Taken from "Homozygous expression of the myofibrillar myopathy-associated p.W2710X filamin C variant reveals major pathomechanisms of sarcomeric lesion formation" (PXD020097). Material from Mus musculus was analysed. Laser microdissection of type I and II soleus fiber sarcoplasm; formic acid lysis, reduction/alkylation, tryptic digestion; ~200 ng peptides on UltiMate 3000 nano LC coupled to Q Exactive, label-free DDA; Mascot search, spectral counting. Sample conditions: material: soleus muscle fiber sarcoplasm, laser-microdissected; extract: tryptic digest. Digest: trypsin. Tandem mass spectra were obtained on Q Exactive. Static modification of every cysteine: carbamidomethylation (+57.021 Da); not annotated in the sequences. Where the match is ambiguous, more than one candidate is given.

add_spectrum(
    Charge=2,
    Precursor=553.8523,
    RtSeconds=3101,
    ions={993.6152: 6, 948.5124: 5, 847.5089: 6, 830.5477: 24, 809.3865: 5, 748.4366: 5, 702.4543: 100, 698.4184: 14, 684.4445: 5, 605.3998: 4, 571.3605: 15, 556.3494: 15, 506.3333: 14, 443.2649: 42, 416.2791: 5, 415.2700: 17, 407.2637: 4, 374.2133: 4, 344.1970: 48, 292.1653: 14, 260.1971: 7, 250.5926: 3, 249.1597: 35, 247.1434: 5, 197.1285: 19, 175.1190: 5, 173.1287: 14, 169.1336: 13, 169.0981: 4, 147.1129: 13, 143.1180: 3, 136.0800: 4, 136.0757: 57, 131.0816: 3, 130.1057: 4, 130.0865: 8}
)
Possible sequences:
#1 LYKPVFVLK: 99%
Modified residues: none | Chemical formula: C57H91N11O11 | Theoretical neutral mass: 1105.6900 Da | Share of listed intensity explained: 80% | Backbone bonds with an ion: 8 of 8 | Protein: Titin (Ttn, A2ASS6) | Protein's organism: Mus musculus | Measured neutral mass: 1105.690 Da | Order not shown by the fragments: none
Interpreted peaks:
y1	147.11
y2	260.20
y4	506.33
y5	605.40
y6	702.45
y7	830.55
y8	993.62
b6	748.44
b7	847.51
y1-NH3	130.09
y7-NH3 2+	407.26
a2	249.16
int. PV-CO	169.13
int. PV	197.13
int. VF	247.14
int. YK	292.17
int. PVF	344.20
int. PVFV	443.26
int. PVFVL	556.35
imm(Y)	136.08